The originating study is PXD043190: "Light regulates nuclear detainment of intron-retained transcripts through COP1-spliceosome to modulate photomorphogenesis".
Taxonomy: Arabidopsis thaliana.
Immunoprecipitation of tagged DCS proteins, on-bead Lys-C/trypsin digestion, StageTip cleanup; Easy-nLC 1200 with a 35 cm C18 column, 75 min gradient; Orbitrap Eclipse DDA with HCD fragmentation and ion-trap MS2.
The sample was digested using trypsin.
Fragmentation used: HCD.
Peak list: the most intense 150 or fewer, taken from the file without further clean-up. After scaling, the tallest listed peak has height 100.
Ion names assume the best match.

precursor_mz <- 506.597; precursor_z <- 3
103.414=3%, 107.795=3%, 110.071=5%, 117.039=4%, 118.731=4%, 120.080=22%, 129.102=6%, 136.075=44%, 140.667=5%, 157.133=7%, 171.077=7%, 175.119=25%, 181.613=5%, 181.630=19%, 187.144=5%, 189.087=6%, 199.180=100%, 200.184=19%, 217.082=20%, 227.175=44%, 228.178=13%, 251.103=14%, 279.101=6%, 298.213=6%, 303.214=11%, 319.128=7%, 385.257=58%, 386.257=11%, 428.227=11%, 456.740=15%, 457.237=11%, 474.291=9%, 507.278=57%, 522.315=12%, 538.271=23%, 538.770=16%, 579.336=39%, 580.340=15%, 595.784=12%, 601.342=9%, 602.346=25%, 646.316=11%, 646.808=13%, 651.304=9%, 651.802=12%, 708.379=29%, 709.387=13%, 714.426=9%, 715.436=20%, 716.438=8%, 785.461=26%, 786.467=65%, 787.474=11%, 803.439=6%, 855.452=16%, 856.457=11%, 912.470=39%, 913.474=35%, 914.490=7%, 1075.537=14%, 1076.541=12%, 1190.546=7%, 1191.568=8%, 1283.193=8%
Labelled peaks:
175.119,y1 +R
385.257,y3 +PL
522.315,y4 +H
579.336,y5 +G
708.379,y6 +E
855.452,y7 +F
428.227,y7++
912.470,y8 +G
456.740,y8++
1075.537,y9 +Y
538.271,y9++
1190.546,y10 +D
595.784,y10++
646.316,y11++ +T
227.175,b2 +IL
199.180,a2
189.087,int(TD-CO)
217.082,int(TD)
110.071,Imm-H
120.080,Imm-F
136.075,Imm-Y
200.184,a2 isotope
228.178,b2 isotope
386.257,y3 isotope
538.770,y9++ isotope
580.340,y5 isotope
709.387,y6 isotope
856.457,y7 isotope
913.474,y8 isotope
1076.541,y9 isotope
Possible identities:
#1 ILTDYGFEGHPLR (almost certain, 99%)
PTMs: none
Elemental formula: C70H104N18O20
Calculated monoisotopic mass: 1516.7674 Da
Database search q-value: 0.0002
From protein: NADH dehydrogenase [ubiquinone] iron-sulfur protein 3 (NAD9, Q95748)
Residues: 132-144
Observed mass: 1516.769 Da